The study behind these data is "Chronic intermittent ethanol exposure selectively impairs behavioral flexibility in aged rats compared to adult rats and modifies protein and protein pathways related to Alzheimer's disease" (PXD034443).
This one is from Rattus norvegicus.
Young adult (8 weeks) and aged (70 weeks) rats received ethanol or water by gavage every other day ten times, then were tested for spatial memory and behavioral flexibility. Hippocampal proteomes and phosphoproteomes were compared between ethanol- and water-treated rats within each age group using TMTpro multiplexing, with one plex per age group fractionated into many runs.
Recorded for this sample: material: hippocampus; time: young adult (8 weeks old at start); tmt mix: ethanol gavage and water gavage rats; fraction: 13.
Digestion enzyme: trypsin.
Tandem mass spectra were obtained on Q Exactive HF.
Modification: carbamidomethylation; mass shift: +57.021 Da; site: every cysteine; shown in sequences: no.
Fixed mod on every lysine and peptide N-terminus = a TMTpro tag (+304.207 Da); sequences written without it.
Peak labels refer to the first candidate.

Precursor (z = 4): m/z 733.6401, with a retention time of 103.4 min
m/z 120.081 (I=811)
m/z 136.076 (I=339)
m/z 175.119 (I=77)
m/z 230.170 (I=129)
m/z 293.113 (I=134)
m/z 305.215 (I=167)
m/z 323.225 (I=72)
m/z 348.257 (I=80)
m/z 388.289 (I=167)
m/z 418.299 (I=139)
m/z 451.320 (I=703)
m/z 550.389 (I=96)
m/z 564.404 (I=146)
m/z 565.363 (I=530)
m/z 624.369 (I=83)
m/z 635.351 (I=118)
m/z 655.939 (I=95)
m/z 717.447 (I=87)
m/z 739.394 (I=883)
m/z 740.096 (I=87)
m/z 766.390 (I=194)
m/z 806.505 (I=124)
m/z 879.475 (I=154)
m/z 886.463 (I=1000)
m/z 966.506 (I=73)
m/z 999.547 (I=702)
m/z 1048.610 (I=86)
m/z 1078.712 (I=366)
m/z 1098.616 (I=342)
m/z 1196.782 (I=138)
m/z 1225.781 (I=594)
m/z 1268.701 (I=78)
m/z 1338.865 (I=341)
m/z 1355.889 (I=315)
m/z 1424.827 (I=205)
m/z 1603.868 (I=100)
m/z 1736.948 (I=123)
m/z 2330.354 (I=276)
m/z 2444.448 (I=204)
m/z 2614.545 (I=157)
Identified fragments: {"y1 +K": 451.320, "y2 +N": 565.363, "y4 +QL": 806.505, "y7 +GGQ": 1048.610, "b3 +TFA": 624.369, "b4 +D": 739.394, "b5 +F": 886.463, "b6 +L": 999.547, "b7 +V": 1098.616, "YE internal": 293.113, "imm(F)": 120.081, "imm(Y)": 136.076, "cleaved tag": 305.215}
Call: TFADFLVYEFSTSAGGQQLNK (prob. 0.90)
PTMs: only the fixed ones; Precursor error: +0.1 ppm; Share of listed intensity explained: 56%; Observed mass: 2930.531 Da